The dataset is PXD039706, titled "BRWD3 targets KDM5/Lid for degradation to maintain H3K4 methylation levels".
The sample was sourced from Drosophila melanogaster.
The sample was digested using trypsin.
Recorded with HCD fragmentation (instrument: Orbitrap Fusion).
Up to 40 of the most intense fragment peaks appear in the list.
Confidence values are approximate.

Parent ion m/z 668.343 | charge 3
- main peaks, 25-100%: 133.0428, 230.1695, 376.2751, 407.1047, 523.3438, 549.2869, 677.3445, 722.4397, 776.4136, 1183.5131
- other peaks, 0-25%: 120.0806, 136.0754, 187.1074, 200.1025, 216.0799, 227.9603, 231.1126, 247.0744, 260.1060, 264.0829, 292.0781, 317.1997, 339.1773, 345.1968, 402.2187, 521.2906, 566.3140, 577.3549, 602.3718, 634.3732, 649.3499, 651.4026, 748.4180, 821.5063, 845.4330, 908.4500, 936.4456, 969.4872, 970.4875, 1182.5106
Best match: [TMT6plex]-DGFQVC[Carbamidomethyl]MDVAQFK[TMT6plex]
Confidence: confident
Alternative assignments: none
Modifications: a TMT 6/10/11-plex tag on the N-terminus, carbamidomethylation on C6 and a TMT 6/10/11-plex tag on K13
Elemental formula: C83[13C]8H141N19[15N]2O25S2
Calculated mass: 2002.0058 Da
Intensity explained: 86%
Backbone bonds with an ion: 11 of 12
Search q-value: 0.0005
Taxon: Drosophila melanogaster
Neutral mass: 2002.007 Da
Stretches of unproven order: M7-D8
Fragment matches: y1 376.2751 | y2 523.3438 | y3 651.4026 | y4 722.4397 | y5 821.5063 | b1 345.1968 | b2 402.2187 | b3 549.2869 | b4 677.3445 | b5 776.4136 | b6 936.4456 | b8 1182.5106 | y3-NH3 634.3732 | a1 317.1997 | a3 521.2906 | a4 649.3499 | a5 748.4180 | a6 908.4500 | AQ internal 200.1025 | MD internal 247.0744 | VC[Carbamidomethyl] internal 260.1060 | C[Carbamidomethyl]M-CO internal 264.0829 | C[Carbamidomethyl]M internal 292.0781 | C[Carbamidomethyl]MD internal 407.1047 | Imm-F 120.0806 | Imm-C(cam) 133.0428 | whole tag 230.1695 | b8 13C 1183.5131